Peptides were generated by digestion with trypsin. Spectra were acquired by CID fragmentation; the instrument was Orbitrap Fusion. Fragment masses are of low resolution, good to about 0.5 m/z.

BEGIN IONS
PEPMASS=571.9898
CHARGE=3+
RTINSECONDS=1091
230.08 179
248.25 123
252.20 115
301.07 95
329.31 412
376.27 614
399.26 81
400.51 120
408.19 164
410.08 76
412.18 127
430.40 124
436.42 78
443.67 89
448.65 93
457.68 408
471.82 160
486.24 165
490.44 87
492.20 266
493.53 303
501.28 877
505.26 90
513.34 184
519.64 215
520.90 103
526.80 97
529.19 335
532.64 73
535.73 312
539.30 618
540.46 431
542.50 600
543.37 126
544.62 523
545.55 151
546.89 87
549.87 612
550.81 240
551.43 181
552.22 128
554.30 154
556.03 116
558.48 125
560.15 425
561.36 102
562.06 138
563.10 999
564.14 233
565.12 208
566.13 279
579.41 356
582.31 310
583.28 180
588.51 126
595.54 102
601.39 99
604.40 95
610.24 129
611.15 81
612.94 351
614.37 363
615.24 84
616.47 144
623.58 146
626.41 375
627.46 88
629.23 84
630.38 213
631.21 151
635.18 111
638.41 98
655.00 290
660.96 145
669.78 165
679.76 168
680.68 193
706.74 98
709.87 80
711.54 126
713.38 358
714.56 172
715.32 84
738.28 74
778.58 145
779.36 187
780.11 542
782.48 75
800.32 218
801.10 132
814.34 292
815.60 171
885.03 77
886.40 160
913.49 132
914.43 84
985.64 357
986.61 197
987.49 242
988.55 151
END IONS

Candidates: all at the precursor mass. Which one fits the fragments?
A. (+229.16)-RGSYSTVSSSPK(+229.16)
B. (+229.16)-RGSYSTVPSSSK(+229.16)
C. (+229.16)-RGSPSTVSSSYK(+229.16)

(C)

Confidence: 99%
Labelled peaks:
376.27 → y1
539.30 → y2
626.41 → y3
713.38 → y4
800.32 → y5
408.19 → b6++
457.68 → b7++
588.51 → b10++
669.78 → b11++
782.48 → y5-H2O
544.62 → y8++ or b9++
566.13 → precursor-H2O+++
714.56 → y4 M+1